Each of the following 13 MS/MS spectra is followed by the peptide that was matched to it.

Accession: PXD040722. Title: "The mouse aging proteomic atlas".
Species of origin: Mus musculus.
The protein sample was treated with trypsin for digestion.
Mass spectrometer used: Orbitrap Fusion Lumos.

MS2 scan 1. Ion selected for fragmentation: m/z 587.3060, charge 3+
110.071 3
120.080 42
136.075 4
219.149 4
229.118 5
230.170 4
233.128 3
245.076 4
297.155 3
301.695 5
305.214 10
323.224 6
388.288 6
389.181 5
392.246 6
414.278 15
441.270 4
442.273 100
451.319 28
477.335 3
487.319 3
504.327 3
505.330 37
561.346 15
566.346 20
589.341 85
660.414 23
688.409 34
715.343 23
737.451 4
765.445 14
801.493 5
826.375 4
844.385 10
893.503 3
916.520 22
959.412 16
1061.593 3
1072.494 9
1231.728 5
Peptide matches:
1. [+304.2071]-HFVLDEC[+45.9877]DK[+304.2071] - 90%
From protein: ATP-dependent RNA helicase DDX39A (Ddx39a, Q8VDW0)
Marked peaks:
y1 +K[+304.2071]: 451.32
y2 +D: 566.35
y3 +C[+45.9877]: 715.34
y4 +E: 844.39
y5 +D: 959.41
y6 +L: 1072.49
b1 +[+304.2071]-H: 442.27
b2 +F: 589.34
b3 +V: 688.41
b4 +L: 801.49
b5 +D: 916.52
y4-H2O: 826.38
b4-H2O^2+: 392.25
a1: 414.28
a2: 561.35
a3: 660.41
int. LD: 229.12
int. DE: 245.08
imm. H: 110.07
imm. F: 120.08
intact tag: 305.21

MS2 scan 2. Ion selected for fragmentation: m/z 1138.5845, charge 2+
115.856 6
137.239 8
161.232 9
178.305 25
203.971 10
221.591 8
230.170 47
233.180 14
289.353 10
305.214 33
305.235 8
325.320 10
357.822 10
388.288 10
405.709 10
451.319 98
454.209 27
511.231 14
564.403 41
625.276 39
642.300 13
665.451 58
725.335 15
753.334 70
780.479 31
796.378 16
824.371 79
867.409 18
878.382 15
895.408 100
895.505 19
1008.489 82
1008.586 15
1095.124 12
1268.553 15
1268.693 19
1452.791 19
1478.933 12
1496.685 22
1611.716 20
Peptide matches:
1. [+304.2071]-C[+45.9877]GNQAAIMELDDTLK[+304.2071] - 90%
Marked peaks:
y1 +K[+304.2071]: 451.32
y2 +L: 564.40
y3 +T: 665.45
y4 +D: 780.48
y5 +D: 895.51
y6 +L: 1008.59
y10: 1452.79
b1 +[+304.2071]-C[+45.9877]: 454.21
b2 +G: 511.23
b3 +N: 625.28
b4 +Q: 753.33
b5 +A: 824.37
b6 +A: 895.41
b7 +I: 1008.49
b11: 1496.69
b12 +D: 1611.72
b6-NH3: 878.38
a4: 725.34
a5: 796.38
a6: 867.41
intact tag: 305.21

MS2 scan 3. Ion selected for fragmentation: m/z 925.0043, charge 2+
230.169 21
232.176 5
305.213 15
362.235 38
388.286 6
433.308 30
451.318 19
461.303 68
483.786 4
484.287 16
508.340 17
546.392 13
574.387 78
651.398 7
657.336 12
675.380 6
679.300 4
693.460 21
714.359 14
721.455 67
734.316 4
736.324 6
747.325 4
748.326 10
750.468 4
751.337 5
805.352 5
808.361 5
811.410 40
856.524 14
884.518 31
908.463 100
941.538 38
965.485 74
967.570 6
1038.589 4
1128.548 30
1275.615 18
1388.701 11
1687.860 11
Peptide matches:
1. [+304.2071]-GVLFYGPPGC[+45.9877]GK[+304.2071] - 90%
From protein: Transitional endoplasmic reticulum ATPase (Vcp, Q01853)
Marked peaks:
y1 +K[+304.2071]: 451.32
y2 +G: 508.34
y3 +C[+45.9877]: 657.34
y4 +G: 714.36
y5 +P: 811.41
y6 +P: 908.46
y7 +G: 965.49
y8 +Y: 1128.55
y9 +F: 1275.62
y10 +L: 1388.70
b1 +[+304.2071]-G: 362.24
b2 +V: 461.30
b3 +L: 574.39
b4 +F: 721.46
b5 +Y: 884.52
b6 +G: 941.54
b7 +P: 1038.59
a2: 433.31
a3: 546.39
a4: 693.46
a5: 856.52
intact tag: 305.21

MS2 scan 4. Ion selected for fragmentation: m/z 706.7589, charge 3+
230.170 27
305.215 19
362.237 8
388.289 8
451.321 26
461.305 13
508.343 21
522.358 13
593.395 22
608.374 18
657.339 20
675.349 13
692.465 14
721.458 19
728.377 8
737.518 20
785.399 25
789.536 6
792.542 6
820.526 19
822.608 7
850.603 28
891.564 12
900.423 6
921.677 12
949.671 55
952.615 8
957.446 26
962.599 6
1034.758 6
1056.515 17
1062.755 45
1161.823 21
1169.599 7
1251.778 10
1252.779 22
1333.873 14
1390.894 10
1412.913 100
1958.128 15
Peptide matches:
1. [+304.2071]-K[+304.2071]LVIVGDGAC[+45.9877]GK[+304.2071] - 90%
Marked peaks:
y1 +K[+304.2071]: 451.32
y2 +G: 508.34
y3 +C[+45.9877]: 657.34
y4 +A: 728.38
y5 +G: 785.40
y6 +D: 900.42
y7 +G: 957.45
y8 +V: 1056.52
y9 +I: 1169.60
b1 +[+304.2071]-K[+304.2071]: 737.52
b2 +L: 850.60
b3 +V: 949.67
b4 +I: 1062.76
b5 +V: 1161.82
b7 +GD: 1333.87
b8 +G: 1390.89
a2: 822.61
a3: 921.68
a4: 1034.76
intact tag: 305.22

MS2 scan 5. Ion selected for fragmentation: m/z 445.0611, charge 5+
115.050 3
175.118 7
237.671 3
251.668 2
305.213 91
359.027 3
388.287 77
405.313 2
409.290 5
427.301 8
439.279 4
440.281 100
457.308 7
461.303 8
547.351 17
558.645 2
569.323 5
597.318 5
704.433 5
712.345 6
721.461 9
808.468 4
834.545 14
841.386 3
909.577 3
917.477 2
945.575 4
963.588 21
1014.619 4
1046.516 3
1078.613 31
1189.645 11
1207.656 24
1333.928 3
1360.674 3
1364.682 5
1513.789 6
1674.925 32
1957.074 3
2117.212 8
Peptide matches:
1. (+304.21)-NK(+304.21)YEDEINK(+304.21)R - 99%
Formula: C79[13C]21H164N20[15N]6O29; Calculated mass: 2220.2684 Da; Mass error: +0.3 ppm; Stretches of unproven order: N1-Y3, N8-K9
Marked peaks:
y1 +R: 175.12
y3 +NK(+304.21): 721.46
y4 +I: 834.55
y5 +E: 963.59
y6 +D: 1078.61
y7 +E: 1207.66
b3 +(+304.21)-NK(+304.21)Y: 1014.62
y3-NH3: 704.43
y5-H2O: 945.58
y7-H2O: 1189.65
intact tag: 305.21

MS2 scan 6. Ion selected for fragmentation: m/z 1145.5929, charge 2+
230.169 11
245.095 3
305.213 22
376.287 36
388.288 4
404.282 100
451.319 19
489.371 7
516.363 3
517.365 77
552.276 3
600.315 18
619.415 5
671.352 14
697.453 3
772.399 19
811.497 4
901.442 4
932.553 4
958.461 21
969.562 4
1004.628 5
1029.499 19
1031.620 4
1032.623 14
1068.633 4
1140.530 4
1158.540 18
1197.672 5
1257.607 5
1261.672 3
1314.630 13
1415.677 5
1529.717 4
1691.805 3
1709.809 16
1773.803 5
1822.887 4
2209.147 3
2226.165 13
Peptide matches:
1. [+304.2071]-VLPM[+15.9949]NTGVEAGETAC[+45.9877]K[+304.2071] - 90%
From protein: Ornithine aminotransferase, mitochondrial (Oat, P29758)
Marked peaks:
y1 +K[+304.2071]: 451.32
y2 +C[+45.9877]: 600.32
y3 +A: 671.35
y4 +T: 772.40
y5 +E: 901.44
y6 +G: 958.46
y7 +A: 1029.50
y8 +E: 1158.54
y9 +V: 1257.61
y10 +G: 1314.63
y11 +T: 1415.68
y12 +N: 1529.72
y14 +PM[+15.9949]: 1773.80
b1 +[+304.2071]-V: 404.28
b2 +L: 517.37
b9: 1261.67
y8-H2O: 1140.53
y14-CH4SO: 1709.81
y15-CH4SO: 1822.89
b4-CH4SO: 697.45
b5-CH4SO: 811.50
b7-CH4SO: 969.56
b8-CH4SO: 1068.63
b9-CH4SO: 1197.67
a1: 376.29
a2: 489.37
int. PM[+15.9949]: 245.10
intact tag: 305.21

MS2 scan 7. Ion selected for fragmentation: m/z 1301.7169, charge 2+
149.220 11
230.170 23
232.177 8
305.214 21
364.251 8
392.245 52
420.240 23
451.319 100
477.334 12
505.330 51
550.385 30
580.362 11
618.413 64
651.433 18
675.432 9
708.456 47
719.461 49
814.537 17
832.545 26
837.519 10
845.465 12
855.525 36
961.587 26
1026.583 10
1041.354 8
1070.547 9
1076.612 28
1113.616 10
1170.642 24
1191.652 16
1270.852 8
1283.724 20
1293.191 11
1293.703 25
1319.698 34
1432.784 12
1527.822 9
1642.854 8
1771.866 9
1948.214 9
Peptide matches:
1. (+304.21)-SLLTLEDNELGSGNFGTVK(+304.21) - 99%
Formula: C102[13C]14H190N24[15N]4O38; Calculated mass: 2601.4147 Da; Mass error: +1.7 ppm; From protein: Tyrosine-protein kinase SYK (Syk, P48025); Stretches of unproven order: N8-E9, G13-N14
Marked peaks:
y1 +K(+304.21): 451.32
y2 +V: 550.39
y3 +T: 651.43
y4 +G: 708.46
y5 +F: 855.53
y7 +GN: 1026.58
y8 +S: 1113.62
y9 +G: 1170.64
y10 +L: 1283.72
b1 +(+304.21)-S: 392.25
b2 +L: 505.33
b3 +L: 618.41
b4 +T: 719.46
b5 +L: 832.55
b6 +E: 961.59
b7 +D: 1076.61
b9 +NE: 1319.70
b10 +L: 1432.78
y5-H2O: 837.52
b5-H2O: 814.54
a1: 364.25
a2: 477.33
precursor-NH3^2+: 1293.19
intact tag: 305.21
precursor-NH3^2+ iso1: 1293.70

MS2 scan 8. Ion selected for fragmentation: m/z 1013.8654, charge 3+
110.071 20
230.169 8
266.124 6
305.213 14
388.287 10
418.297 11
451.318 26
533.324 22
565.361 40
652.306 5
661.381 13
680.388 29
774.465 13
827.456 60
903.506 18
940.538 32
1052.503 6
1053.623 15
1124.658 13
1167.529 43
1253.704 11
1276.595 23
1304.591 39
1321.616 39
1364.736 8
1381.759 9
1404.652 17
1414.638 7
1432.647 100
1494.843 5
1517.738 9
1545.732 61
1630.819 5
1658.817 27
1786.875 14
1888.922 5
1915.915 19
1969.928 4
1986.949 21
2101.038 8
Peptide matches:
1. [+304.2071]-IDQLEC[+45.9877]DHQLIQEALIFDNK[+304.2071] - 90%
From protein: Alpha-actinin-1 (Actn1, Q7TPR4)
Marked peaks:
y1 +K[+304.2071]: 451.32
y2 +N: 565.36
y3 +D: 680.39
y4 +F: 827.46
y5 +I: 940.54
y6 +L: 1053.62
y7 +A: 1124.66
y8 +E: 1253.70
y9 +Q: 1381.76
y10 +I: 1494.84
b1 +[+304.2071]-I: 418.30
b2 +D: 533.32
b3 +Q: 661.38
b4 +L: 774.47
b5 +E: 903.51
b6 +C[+45.9877]: 1052.50
b7 +D: 1167.53
b8 +H: 1304.59
b9 +Q: 1432.65
b10 +L: 1545.73
b11 +I: 1658.82
b12 +Q: 1786.88
b13 +E: 1915.92
b14 +A: 1986.95
y9-NH3: 1364.74
b9-H2O: 1414.64
b14-NH3: 1969.93
a8: 1276.60
a9: 1404.65
a10: 1517.74
a11: 1630.82
int. HQ: 266.12
imm. H: 110.07
intact tag: 305.21

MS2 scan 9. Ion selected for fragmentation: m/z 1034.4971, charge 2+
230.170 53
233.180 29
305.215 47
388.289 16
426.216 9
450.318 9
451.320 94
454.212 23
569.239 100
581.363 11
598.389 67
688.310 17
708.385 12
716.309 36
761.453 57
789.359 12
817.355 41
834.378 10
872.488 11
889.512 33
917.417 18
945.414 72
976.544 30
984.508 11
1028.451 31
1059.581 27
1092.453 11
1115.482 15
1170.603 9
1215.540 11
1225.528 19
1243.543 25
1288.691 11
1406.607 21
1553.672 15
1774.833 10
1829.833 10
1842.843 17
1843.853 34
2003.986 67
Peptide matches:
1. [+304.2071]-C[+45.9877]DFTQM[+15.9949]SQYFK[+304.2071] - 90%
From protein: DNA topoisomerase 1 (Top1, Q04750)
Marked peaks:
y1 +K[+304.2071]: 451.32
y2 +F: 598.39
y3 +Y: 761.45
y4 +Q: 889.51
y5 +S: 976.54
b1 +[+304.2071]-C[+45.9877]: 454.21
b2 +D: 569.24
b3 +F: 716.31
b4 +T: 817.36
b5 +Q: 945.41
b6 +M[+15.9949]: 1092.45
y2-NH3: 581.36
y4-NH3: 872.49
y6-CH4SO: 1059.58
y8-CH4SO: 1288.69
b6-CH4SO: 1028.45
b7-CH4SO: 1115.48
b8-CH4SO: 1243.54
b9-CH4SO: 1406.61
b10-CH4SO: 1553.67
a1: 426.22
a3: 688.31
a4: 789.36
a5: 917.42
intact tag: 305.22

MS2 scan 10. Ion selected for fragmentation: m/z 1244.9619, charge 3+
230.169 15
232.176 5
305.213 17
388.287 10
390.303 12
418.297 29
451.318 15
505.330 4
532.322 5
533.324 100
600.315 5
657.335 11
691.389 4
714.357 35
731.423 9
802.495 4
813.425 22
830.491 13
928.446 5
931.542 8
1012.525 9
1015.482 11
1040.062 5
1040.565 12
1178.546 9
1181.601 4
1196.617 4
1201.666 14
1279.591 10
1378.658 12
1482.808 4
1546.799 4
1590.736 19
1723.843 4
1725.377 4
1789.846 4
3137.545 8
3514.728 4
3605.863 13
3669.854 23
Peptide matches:
1. [+304.2071]-IDPTVTM[+15.9949]M[+15.9949]QVEEK[+304.2071]PDVTYSDVGGC[+45.9877]K[+304.2071] - 90%
From protein: 26S proteasome regulatory subunit 7 (Psmc2, P46471)
Marked peaks:
y1 +K[+304.2071]: 451.32
y2 +C[+45.9877]: 600.32
y3 +G: 657.34
y4 +G: 714.36
y5 +V: 813.43
y6 +D: 928.45
y7 +S: 1015.48
y8 +Y: 1178.55
y9 +T: 1279.59
y10 +V: 1378.66
y12 +PD: 1590.74
b1 +[+304.2071]-I: 418.30
b2 +D: 533.32
b4 +PT: 731.42
b5 +V: 830.49
b6 +T: 931.54
y16-H2O^2+: 1181.60
a1: 390.30
a2: 505.33
a5: 802.50
int. EEK[+304.2071]: 691.39
intact tag: 305.21

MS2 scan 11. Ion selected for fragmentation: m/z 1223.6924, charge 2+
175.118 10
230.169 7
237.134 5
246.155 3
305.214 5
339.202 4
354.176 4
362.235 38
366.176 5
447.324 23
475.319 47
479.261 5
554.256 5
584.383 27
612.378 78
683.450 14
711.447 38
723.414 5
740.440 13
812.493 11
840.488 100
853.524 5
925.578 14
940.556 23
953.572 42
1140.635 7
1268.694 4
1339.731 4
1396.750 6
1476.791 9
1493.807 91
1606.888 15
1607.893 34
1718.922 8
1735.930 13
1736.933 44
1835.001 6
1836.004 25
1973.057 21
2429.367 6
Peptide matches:
1. (+304.21)-GIHVEIPGAQAESLGPLQVAR - 99%
Formula: C102[13C]7H181N29[15N]2O32; Calculated mass: 2445.3664 Da; Mass error: +1.6 ppm; Stretches of unproven order: A11-E12, G15-V19
Marked peaks:
y1 +R: 175.12
y2 +A: 246.16
y7: 740.44
y8 +L: 853.52
y9 +S: 940.56
y11 +AE: 1140.64
y12 +Q: 1268.69
y13 +A: 1339.73
y14 +G: 1396.75
y15 +P: 1493.81
y16 +I: 1606.89
y17 +E: 1735.93
y18 +V: 1835.00
b1 +(+304.21)-G: 362.24
b2 +I: 475.32
b3 +H: 612.38
b4 +V: 711.45
b5 +E: 840.49
b6 +I: 953.57
y7-NH3: 723.41
y15-NH3: 1476.79
a2: 447.32
a3: 584.38
a4: 683.45
a5: 812.49
a6: 925.58
int. HV: 237.13
int. PLQ: 339.20
int. PGAQ: 354.18
int. HVE: 366.18
int. IHVE: 479.26
int. PGAQAE: 554.26
intact tag: 305.21

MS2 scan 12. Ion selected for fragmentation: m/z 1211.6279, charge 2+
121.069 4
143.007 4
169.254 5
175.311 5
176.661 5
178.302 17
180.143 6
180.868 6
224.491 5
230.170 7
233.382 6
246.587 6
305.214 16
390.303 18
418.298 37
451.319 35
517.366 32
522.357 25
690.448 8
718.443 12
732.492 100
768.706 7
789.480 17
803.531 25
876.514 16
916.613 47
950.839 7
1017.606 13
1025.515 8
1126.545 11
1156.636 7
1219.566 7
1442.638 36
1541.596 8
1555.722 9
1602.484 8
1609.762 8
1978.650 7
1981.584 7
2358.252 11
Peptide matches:
1. [+304.2071]-IVSNASC[+45.9877]TTNC[+45.9877]LSPLAK[+304.2071] - 90%
From protein: Glyceraldehyde-3-phosphate dehydrogenase (Gapdhrt, S4R1W1)
Marked peaks:
y1 +K[+304.2071]: 451.32
y2 +A: 522.36
y4 +PL: 732.49
b1 +[+304.2071]-I: 418.30
b2 +V: 517.37
b4 +SN: 718.44
b5 +A: 789.48
b6 +S: 876.51
b7 +C[+45.9877]: 1025.52
b8 +T: 1126.55
a1: 390.30
a4: 690.45
intact tag: 305.21

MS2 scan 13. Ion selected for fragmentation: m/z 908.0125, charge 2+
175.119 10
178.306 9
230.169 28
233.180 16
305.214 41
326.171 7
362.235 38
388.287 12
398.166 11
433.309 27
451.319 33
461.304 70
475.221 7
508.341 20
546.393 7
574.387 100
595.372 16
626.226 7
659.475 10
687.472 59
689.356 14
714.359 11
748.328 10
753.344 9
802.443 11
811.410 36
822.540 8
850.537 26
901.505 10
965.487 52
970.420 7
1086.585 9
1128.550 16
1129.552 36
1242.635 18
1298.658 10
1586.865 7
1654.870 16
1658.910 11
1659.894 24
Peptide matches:
1. [+304.2071]-GVLLYGPPGC[+45.9877]GK[+304.2071] - 90%
From protein: Outer mitochondrial transmembrane helix translocase (Atad1, Q9D5T0)
Marked peaks:
y1 +K[+304.2071]: 451.32
y2 +G: 508.34
y4 +GC[+45.9877]: 714.36
y5 +P: 811.41
y7 +GP: 965.49
y8 +Y: 1128.55
b1 +[+304.2071]-G: 362.24
b2 +V: 461.30
b3 +L: 574.39
b4 +L: 687.47
b5 +Y: 850.54
a2: 433.31
a3: 546.39
a4: 659.48
a5: 822.54
intact tag: 305.21